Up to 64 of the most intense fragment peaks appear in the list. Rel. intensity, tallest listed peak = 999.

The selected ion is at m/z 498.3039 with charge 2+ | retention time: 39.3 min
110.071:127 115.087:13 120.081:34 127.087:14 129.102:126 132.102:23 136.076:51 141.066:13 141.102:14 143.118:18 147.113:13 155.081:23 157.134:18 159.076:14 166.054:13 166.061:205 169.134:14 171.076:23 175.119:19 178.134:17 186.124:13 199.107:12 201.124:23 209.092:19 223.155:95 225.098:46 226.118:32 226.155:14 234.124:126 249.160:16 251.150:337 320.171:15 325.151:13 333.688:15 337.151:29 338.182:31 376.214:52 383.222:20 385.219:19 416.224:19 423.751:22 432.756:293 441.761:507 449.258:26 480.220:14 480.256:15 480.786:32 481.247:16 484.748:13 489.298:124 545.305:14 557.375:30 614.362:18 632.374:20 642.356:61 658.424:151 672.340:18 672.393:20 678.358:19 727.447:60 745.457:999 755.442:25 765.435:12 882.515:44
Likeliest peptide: IHSTARVVL (confidence 99%)
Modifications: none
Molecular formula: C44H78N14O12
Theoretical neutral mass: 994.5924 Da
Precursor mass error: +0.9 ppm
Bonds covered: 7 of 8
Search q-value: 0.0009
From protein: Signal-regulatory protein beta-1 (SIRPB1, O00241)
Protein's organism: Homo sapiens
Neutral mass: 994.593 Da
Order taken from the database: A5-R6
Matched peaks:
110.071 127 imm(H)
115.087 13 ?
120.081 34 ?
127.087 14 ?
129.102 126 ?
132.102 23 y1
136.076 51 ?
141.066 13 ?
141.102 14 ?
143.118 18 ?
147.113 13 ?
155.081 23 ?
157.134 18 ?
159.076 14 ?
166.054 13 ?
166.061 205 ?
169.134 14 ?
171.076 23 ?
175.119 19 ?
178.134 17 ?
186.124 13 ?
199.107 12 ?
201.124 23 ?
209.092 19 ?
223.155 95 a2
225.098 46 HS internal
226.118 32 ?
226.155 14 ?
234.124 126 ?
249.160 16 ?
251.150 337 b2
320.171 15 b3-H2O
325.151 13 ?
333.688 15 b6(2+)
337.151 29 ?
338.182 31 b3
376.214 52 ?
383.222 20 b7(2+)
385.219 19 ?
416.224 19 STAR internal
423.751 22 b8-H2O(2+)
432.756 293 b8(2+)
441.761 507 y8(2+)
449.258 26 ?
480.220 14 ?
480.256 15 ?
480.786 32 ?
481.247 16 ?
484.748 13 ?
489.298 124 parent-H2O(2+)
545.305 14 ?
557.375 30 y5
614.362 18 ?
632.374 20 ?
642.356 61 ?
658.424 151 y6
672.340 18 ?
672.393 20 ?
678.358 19 ?
727.447 60 y7-H2O
745.457 999 y7
755.442 25 ?
765.435 12 b7
882.515 44 y8

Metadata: The sample was prepared from Homo sapiens. The study maps HLA class I peptides presented by primary hepatocytes isolated from liver tissue of patients with HBV infection and/or hepatocellular carcinoma, to find HBV-derived and tumour-associated antigen peptides for immunotherapy. Hepatocytes from tumour-free and tumour tissues were isolated without perfusion, HLA-I complexes were immunoprecipitated, and the eluted peptides were identified by LC-MS/MS. Peptides analyzed as is, no protease digest. How were the spectra acquired? On Orbitrap Fusion Lumos, using HCD.